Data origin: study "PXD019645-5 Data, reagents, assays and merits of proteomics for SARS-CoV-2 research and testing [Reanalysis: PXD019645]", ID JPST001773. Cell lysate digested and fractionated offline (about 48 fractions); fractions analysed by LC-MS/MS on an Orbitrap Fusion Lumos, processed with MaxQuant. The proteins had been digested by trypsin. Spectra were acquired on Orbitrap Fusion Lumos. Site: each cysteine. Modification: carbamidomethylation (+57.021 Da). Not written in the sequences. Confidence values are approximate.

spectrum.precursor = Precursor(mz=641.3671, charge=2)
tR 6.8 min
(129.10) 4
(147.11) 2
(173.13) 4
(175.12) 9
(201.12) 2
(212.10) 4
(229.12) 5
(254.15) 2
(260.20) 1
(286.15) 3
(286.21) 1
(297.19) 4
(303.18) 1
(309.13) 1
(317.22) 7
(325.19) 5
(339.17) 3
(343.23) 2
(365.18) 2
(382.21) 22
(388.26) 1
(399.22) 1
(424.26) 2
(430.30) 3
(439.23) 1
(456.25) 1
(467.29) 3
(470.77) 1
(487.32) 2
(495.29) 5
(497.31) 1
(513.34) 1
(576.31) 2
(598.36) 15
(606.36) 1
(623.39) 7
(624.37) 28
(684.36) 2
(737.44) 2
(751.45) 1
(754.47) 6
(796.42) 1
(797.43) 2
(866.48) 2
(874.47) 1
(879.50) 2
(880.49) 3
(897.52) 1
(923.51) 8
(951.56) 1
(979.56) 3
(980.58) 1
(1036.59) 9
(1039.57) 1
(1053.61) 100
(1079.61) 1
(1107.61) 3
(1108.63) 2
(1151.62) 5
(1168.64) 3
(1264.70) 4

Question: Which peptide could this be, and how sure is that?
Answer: IDLGERPVVQR
Confidence: very high

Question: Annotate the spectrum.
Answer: 1053.61 is y9, 382.21 is b7-H2O^2, 598.36 is y5, 175.12 is y1, 1036.59 is y9-NH3, 923.51 is y8-NH3, 754.47 is y6, 1151.62 is y10-NH3, 229.12 is b2, 1107.61 is b10, 979.56 is b9, 880.49 is b8, 286.15 is y2-NH3, 1168.64 is y10, 737.44 is y6-NH3, 201.12 is a2, 684.36 is b6, 424.26 is int. PVVQ, 576.31 is y10-NH3^2, 866.48 is y7-NH3, 1079.61 is a10, 399.22 is b4, 303.18 is y2, 951.56 is a9, 470.77 is y8^2, 456.25 is int. LGER